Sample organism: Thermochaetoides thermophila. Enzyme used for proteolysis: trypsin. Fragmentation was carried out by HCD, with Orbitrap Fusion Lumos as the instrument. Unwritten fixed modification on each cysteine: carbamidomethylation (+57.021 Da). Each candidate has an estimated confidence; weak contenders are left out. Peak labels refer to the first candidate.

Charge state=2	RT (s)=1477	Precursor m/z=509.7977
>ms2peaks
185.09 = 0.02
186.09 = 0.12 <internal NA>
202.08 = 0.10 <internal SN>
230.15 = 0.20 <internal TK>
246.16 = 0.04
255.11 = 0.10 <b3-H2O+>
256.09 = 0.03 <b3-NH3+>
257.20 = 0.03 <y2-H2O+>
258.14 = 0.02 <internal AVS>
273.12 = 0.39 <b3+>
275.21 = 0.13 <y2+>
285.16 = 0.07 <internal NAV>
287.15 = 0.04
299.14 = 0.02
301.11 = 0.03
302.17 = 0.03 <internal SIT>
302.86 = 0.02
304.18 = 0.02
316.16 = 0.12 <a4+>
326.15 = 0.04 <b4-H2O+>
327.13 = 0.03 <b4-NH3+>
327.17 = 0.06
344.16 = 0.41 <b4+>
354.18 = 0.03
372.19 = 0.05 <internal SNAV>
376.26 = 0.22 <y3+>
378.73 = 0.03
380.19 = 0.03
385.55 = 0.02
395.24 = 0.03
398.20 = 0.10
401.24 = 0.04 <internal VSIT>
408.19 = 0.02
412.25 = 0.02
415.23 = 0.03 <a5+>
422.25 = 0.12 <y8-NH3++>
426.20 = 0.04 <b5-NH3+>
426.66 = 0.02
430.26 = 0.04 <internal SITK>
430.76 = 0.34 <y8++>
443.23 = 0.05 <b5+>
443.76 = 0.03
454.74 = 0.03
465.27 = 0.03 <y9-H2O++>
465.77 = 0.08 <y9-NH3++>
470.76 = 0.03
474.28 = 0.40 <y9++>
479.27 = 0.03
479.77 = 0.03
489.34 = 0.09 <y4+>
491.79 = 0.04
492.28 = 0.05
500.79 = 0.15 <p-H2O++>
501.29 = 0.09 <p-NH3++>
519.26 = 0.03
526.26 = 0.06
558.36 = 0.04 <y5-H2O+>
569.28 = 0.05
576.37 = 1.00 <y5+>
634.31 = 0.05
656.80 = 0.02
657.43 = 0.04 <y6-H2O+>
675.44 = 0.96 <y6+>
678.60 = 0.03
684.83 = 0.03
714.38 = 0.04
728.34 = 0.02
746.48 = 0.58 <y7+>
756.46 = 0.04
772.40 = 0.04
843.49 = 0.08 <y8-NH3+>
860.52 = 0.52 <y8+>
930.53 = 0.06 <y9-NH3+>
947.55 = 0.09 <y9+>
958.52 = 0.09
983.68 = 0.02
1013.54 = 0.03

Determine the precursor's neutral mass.
1017.581 Da. Working: subtract the proton mass 1.00728 from the m/z, then multiply by 2.

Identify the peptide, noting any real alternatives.
ASNAVSITKK
Posterior probability: 0.99

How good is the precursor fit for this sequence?
Using the theoretical m/z of 509.7982, one obtains an error of -1.0 ppm.

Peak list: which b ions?
b3, b4 and b5.

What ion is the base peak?
m/z 576.37, ion y5+, the last 5 residues (SITKK), charge 1+.

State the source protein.
NADH-ubiquinone oxidoreductase-like protein (CTHT_0063510, G0SEF0, Chaetomium thermophilum), residues 10 to 19.